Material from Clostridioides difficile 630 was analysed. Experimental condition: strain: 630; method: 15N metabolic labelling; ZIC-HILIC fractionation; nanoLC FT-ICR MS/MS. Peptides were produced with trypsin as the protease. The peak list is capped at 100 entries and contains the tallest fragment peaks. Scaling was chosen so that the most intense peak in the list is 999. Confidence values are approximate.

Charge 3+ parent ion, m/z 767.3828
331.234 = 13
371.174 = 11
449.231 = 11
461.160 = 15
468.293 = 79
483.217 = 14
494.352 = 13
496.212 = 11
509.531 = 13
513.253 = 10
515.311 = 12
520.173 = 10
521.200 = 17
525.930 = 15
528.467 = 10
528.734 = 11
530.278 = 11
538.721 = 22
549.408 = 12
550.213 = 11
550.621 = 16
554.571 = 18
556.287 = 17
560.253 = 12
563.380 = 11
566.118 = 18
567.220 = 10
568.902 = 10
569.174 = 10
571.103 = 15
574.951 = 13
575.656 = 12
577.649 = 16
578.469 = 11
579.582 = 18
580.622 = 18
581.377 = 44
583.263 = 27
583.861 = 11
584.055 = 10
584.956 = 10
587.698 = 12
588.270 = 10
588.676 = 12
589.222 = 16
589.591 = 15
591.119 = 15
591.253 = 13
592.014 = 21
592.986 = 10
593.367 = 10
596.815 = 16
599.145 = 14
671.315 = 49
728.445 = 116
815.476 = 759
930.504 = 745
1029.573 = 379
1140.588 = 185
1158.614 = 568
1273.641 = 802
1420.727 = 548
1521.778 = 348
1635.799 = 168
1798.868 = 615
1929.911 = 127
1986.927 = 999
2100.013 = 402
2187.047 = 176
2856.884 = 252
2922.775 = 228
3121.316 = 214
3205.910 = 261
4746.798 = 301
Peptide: ISLGMYNTFDEVDSFIHAIK
Chance of being right: 0.99
Chemical formula: C105H158N24O32S
Monoisotopic mass: 2299.1195 Da
Share of listed intensity explained: 66%
Cleavages seen: 15 of 19
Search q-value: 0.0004
Protein's organism: Clostridioides difficile
Peak annotations:
331.234 y3
468.293 y4
581.377 y5
728.445 y6
815.476 y7
930.504 y8
1029.573 y9
1158.614 y10
1273.641 y11
1635.799 y14
1798.868 y15
1929.911 y16
1986.927 y17
2100.013 y18
2187.047 y19